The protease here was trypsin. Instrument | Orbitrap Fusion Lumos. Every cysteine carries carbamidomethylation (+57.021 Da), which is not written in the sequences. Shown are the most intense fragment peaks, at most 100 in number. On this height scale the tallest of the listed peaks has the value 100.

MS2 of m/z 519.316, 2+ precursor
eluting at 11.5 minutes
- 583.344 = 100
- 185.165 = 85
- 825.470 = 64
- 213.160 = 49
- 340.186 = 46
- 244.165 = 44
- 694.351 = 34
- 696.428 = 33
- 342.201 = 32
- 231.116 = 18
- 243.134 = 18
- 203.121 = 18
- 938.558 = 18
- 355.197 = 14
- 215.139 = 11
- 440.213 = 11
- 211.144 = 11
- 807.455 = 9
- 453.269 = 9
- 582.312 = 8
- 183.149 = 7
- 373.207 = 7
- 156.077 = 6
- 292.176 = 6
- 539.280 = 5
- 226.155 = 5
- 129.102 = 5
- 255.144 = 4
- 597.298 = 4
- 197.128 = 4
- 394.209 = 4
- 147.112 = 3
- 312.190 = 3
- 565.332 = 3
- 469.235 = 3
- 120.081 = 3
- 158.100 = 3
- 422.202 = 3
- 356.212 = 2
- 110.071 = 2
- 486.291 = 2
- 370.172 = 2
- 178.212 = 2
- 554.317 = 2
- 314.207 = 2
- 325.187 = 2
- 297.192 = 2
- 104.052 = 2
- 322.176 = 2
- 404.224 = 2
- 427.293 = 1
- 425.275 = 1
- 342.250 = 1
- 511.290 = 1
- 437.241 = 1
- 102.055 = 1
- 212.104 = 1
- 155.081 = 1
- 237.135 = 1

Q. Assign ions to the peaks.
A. 147.11 is y1 +K | 244.17 is y2 +P | 373.21 is y3 +E | 486.29 is y4 +L | 583.34 is y5 +P | 292.18 is y5++ | 696.43 is y6 +I | 825.47 is y7 +E | 938.56 is y8 +L | 213.16 is b2 +VL | 342.20 is b3 +E | 129.10 is y1-H2O | 226.16 is y2-H2O | 355.20 is y3-H2O | 565.33 is y5-H2O | 807.46 is y7-H2O | 185.17 is a2 | 314.21 is a3 | 183.15 is int IP-CO | 211.14 is int IP | 215.14 is int LE-CO | 243.13 is int LE | 322.18 is int EIP-H2O | 340.19 is int EIP | 437.24 is int PLEP | 453.27 is int LEIP | 102.06 is Imm-E

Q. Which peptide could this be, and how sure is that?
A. VLEIPLEPK
Probability correct: 99%

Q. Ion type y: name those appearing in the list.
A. y1, y2, y3, y4, y5, y6, y7 and y8.

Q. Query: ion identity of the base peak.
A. That peak, m/z 583.344, is y5: the last 5 residues (PLEPK), charge 1+.

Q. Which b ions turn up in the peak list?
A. b2 and b3.